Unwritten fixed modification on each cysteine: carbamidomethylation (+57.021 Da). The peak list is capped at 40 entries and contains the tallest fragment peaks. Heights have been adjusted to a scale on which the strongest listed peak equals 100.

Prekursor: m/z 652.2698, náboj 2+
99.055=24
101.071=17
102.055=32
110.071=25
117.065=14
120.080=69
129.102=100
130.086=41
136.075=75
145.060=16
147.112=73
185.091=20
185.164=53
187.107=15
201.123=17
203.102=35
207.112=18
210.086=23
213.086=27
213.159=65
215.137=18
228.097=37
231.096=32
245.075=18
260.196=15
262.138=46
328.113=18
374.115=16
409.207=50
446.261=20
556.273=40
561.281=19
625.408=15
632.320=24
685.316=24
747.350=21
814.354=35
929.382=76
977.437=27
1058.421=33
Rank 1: GSTEDEQ(+0.98)FFDK
Chance of being right: 0.99
Modified residues: deamidation on Q7 | Elemental formula: C56H78N12O24 | Calculated mass: 1302.5252 Da | Precursor mass error: -0.1 ppm | Measured neutral mass: 1302.525 Da | Order taken from the database: G1-S2
Marked peaks: Imm-E (102.055) | a2 (117.065) | Imm-F (120.080) | y1-H2O (129.102) | y1-NH3 (130.086) | b2 (145.060) | y1 (147.112) | int. TE-CO (203.102) | int. TE-H2O (213.086) | b3-H2O (228.097) | int. TE (231.096) | int. ED (245.075) | y2 (262.138) | int. EDE (374.115) | y3 (409.207) | y4 (556.273) | y5 (685.316) | y6 (814.354) | y7 (929.382) | y8 (1058.421)

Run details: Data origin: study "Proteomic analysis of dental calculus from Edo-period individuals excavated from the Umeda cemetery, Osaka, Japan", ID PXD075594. Conditions of this sample: organism: Homo sapiens; material: dental calculus (archaeological). enzyme=trypsin. Instrument: Q Exactive Plus, HCD.